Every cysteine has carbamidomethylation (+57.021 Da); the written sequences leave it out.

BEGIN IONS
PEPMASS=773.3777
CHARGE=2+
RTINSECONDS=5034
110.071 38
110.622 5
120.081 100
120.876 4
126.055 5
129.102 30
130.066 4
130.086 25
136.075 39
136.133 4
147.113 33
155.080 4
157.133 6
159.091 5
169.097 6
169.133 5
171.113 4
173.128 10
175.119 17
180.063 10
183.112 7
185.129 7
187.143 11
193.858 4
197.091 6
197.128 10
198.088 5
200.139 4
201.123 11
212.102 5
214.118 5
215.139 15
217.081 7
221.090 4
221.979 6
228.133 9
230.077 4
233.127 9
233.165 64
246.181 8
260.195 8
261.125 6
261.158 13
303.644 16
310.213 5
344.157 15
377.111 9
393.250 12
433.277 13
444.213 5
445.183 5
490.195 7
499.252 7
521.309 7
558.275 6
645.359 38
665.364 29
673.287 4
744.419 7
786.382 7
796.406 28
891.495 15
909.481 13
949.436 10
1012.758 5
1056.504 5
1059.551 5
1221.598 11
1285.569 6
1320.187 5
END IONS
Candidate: FIDNM[Oxidation]LMGSGAFVK (prob. 99%)
Mods: oxidation on M5
Molecular formula: C69H108N16O20S2
Calculated monoisotopic mass: 1544.7367 Da
Explained intensity: 46%
Protein: Endoribonuclease Dicer (DICER1, Q9UPY3)
Location: 1452-1465
Taxon: Homo sapiens
Precursor neutral mass: 1544.741 Da
Peak annotations:
- 120.081: imm. F
- 129.102: y1-H2O
- 130.086: y1-NH3
- 147.113: y1
- 233.165: a2
- 246.181: y2
- 261.158: b2
- 377.111: int. DNM[Oxidation]
- 393.250: y3
- 490.195: int. IDNM[Oxidation]
- 521.309: y5
- 665.364: y7
- 796.406: y8
- 909.481: y9
- 1056.504: y10
- 1221.598: y12-CH4SO
- 1285.569: y12

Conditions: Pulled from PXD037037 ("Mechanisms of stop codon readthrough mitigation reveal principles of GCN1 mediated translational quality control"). The study covers Caenorhabditis elegans and Homo sapiens. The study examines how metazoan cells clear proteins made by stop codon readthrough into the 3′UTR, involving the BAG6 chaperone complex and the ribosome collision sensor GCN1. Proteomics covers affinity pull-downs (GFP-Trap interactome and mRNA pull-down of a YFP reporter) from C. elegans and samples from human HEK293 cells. Digestion of the proteins employed trypsin. Instrument used: Q Exactive HF. Fragmentation used: HCD.